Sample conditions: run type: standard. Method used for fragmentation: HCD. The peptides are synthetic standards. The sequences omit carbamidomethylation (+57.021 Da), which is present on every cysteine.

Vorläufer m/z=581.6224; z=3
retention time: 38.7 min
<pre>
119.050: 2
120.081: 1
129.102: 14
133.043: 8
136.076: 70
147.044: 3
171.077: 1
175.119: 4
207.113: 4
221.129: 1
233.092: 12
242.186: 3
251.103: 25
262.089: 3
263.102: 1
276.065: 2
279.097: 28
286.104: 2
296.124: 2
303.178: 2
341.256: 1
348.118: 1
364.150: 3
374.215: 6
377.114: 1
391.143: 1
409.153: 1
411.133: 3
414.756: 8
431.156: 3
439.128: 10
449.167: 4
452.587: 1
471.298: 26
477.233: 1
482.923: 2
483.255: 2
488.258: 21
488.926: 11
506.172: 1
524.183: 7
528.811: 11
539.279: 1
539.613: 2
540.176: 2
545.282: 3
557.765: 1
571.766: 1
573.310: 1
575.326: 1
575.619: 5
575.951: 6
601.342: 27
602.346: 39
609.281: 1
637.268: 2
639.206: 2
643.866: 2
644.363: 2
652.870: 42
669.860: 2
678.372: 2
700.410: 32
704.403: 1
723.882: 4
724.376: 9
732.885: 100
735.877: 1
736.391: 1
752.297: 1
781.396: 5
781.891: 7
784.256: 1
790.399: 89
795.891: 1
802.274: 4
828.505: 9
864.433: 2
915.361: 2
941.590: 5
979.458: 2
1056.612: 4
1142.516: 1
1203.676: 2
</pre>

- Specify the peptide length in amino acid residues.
  14 residues long.

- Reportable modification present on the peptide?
  No reportable modification.

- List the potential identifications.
  YDCTFDLKVLNAQR [0.99]

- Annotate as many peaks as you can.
  120.081 [F immonium], 133.043 [C(cam) immonium], 136.076 [Y immonium], 175.119 [y1+], 242.186 [internal LK], 251.103 [a2+], 263.102 [internal FD], 276.065 [internal DC], 279.097 [b2+], 303.178 [y2+], 341.256 [internal LKV], 364.150 [internal TFD], 374.215 [y3+], 377.114 [internal DCT], 391.143 [internal CTF-H2O], 409.153 [internal CTF], 411.133 [a3+], 414.756 [y7++], 439.128 [b3+], 471.298 [y8++], 477.233 [internal TFDL], 488.258 [y4+], 488.926 [y12+++], 524.183 [internal DCTF], 528.811 [y9++], 540.176 [b4+], 571.766 [b9++], 575.619 [p-H2O+++], 575.951 [p-NH3+++], 601.342 [y5+], 602.346 [y10++], 643.866 [y11-H2O++], 644.363 [y11-H2O++ M+1], 652.870 [y11++], 700.410 [y6+], 723.882 [y12-H2O++], 724.376 [y12-NH3++], 732.885 [y12++], 781.396 [y13-H2O++], 781.891 [y13-NH3++], 784.256 [b6-H2O+], 790.399 [y13++], 802.274 [b6+], 828.505 [y7+], 915.361 [b7+], 941.590 [y8+], 1056.612 [y9+], 1142.516 [b9+], 1203.676 [y10+]